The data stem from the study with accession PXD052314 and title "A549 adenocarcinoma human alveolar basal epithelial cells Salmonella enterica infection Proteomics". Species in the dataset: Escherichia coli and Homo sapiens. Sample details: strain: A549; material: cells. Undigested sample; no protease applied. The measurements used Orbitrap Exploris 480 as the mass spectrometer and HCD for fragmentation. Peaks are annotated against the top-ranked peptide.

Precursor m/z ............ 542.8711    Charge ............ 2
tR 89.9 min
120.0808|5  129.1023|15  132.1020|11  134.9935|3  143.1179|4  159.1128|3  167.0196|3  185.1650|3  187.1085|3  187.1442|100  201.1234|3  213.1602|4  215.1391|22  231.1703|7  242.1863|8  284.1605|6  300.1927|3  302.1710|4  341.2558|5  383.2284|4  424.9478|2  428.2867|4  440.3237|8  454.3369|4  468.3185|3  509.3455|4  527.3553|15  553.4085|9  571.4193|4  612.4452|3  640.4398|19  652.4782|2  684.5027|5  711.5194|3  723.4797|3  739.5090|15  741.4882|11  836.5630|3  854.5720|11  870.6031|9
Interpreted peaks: 132.1020 [y1 +L], 231.1703 [y2 +V], 571.4193 [y5 +KVL], 684.5027 [y6 +L], 870.6031 [y8 +SV], 215.1391 [b2 +TL], 302.1710 [b3 +S], 741.4882 [b7], 854.5720 [b8 +L], 213.1602 [y2-H2O], 284.1605 [b3-H2O], 383.2284 [b4-H2O], 723.4797 [b7-H2O], 836.5630 [b8-H2O], 468.3185 [b9-H2O++], 187.1442 [a2], 159.1128 [internal SV-CO], 187.1085 [internal SV], 201.1234 [internal LS], 242.1863 [internal LK], 300.1927 [internal LSV], 341.2558 [internal VLK], 428.2867 [internal SVLK], 440.3237 [internal VLKV], 454.3369 [internal LKVL]
Possible identities:
* TLSVLKVLVL 99%
Formula: C52H97N11O13
Error: +0.8 ppm
Intensity explained: 70%
Bonds covered: 7 of 9
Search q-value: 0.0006
Source protein: Tubulin-specific chaperone E (TBCE, Q15813)
Residues: 202-211
Order taken from the database: T1-L2, K6-V7